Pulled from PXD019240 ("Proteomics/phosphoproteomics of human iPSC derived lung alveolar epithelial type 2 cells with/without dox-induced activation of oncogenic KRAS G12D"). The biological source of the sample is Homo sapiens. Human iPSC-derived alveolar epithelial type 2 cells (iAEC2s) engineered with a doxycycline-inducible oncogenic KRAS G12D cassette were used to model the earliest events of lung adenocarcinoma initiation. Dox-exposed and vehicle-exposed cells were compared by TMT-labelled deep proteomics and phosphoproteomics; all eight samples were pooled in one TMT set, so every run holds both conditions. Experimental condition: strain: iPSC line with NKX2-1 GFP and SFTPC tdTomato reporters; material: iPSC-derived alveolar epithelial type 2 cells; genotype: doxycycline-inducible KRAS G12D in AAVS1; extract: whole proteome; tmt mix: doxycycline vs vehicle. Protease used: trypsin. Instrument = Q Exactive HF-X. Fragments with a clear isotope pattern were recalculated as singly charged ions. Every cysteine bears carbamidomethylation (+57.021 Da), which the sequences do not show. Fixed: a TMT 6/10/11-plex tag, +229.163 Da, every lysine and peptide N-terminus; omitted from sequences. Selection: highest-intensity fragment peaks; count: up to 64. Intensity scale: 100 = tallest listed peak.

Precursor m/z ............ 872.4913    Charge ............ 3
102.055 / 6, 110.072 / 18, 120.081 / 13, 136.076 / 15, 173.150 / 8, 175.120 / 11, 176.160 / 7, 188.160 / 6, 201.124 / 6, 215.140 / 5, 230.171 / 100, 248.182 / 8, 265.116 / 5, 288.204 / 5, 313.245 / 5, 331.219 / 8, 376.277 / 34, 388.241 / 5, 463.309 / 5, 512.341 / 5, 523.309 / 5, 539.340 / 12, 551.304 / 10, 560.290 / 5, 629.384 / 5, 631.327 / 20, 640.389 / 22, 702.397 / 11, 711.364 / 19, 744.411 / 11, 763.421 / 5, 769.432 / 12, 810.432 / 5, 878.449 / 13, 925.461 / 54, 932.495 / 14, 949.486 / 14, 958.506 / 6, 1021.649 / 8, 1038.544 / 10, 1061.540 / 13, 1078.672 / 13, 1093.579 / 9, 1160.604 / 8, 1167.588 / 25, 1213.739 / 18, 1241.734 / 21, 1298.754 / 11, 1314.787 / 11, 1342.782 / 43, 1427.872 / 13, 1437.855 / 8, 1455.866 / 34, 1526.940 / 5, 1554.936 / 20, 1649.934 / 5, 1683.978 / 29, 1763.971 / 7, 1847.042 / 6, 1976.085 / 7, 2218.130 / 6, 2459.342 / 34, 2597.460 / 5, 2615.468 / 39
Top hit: TGYLKGYTLVEYETYK
Estimated confidence: almost certain
PTMs: only the fixed ones; Molecular formula: C115[13C]12H194N21[15N]3O34; Precursor error: +0.7 ppm; Explained intensity: 58%; Measured neutral mass: 2614.452 Da; Stretches of unproven order: L4-K5
Labelled peaks: imm(E) 102.055, imm(Y) 136.076, whole tag 230.171, b1 331.219, y1 376.277, b2 388.241, a3 523.309, y2 539.340, b3 551.304, y3 640.389, y4 769.432, y5 932.495, b5 1021.649, y6 1061.540, b6 1078.672, y7 1160.604, a7 1213.739, b7 1241.734, a8 1314.787, b8 1342.782, a9 1427.872, b9-H2O 1437.855, b9 1455.866, a10 1526.940, b10 1554.936, b11 1683.978, b12 1847.042, b13 1976.085, precursor 2615.468